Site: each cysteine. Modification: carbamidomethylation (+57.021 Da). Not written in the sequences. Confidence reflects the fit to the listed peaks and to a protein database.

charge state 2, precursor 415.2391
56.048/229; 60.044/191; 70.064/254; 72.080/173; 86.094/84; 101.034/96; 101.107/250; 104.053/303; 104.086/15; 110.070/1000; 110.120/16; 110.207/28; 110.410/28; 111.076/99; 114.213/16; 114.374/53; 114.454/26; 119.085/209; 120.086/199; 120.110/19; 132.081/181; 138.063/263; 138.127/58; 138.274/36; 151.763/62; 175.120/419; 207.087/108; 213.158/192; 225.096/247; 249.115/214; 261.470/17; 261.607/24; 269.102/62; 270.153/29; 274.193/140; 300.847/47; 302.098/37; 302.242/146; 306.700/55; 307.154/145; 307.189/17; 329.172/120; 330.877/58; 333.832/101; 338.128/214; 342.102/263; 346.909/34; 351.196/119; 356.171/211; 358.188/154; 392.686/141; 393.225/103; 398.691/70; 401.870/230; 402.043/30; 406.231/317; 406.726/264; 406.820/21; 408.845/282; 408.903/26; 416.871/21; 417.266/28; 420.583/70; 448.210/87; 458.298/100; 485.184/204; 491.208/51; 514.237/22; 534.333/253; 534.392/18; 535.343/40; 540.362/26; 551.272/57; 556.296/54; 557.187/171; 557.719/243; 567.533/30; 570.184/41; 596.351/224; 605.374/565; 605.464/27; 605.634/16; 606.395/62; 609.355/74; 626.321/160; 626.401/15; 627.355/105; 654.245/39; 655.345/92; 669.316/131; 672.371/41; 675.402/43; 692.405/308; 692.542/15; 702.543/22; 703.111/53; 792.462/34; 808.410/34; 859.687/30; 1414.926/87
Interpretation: HSAFLVR, 99%
PTMs: none
Molecular formula: C38H60N12O9
Precursor error: +3.6 ppm
Explained intensity: 34%
Bond coverage: 5 of 6
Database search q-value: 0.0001
Fragment matches: 110.070: H immonium, 605.374: y5, 175.120: y1, 406.231: p-H2O++, 692.405: y6, 406.726: p-NH3++, 534.333: y4, 225.096: b2, 60.044: S immonium, 72.080: V immonium, 207.087: b2-H2O, 627.355: a6, 655.345: b6, 86.094: L/I immonium, 556.296: b5

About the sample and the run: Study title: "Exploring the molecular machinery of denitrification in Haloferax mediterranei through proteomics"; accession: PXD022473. This sample is of Haloferax mediterranei ATCC 33500 origin. Conditions of this sample: strain: R-4 (ATCC 33500); material: membrane fraction (detergent micelles); genotype: wild type; treatment: anaerobic with 50 mM nitrate (denitrifying); time: 6 days anaerobic incubation; medium: 20% salt water with 0.5% yeast extract; extract: Triton X-100 solubilised membrane proteins; method: reversed-phase peptide LC, positive ESI QTOF, Auto MS/MS. Protein digestion was performed with trypsin. Which fragmentation method? CID.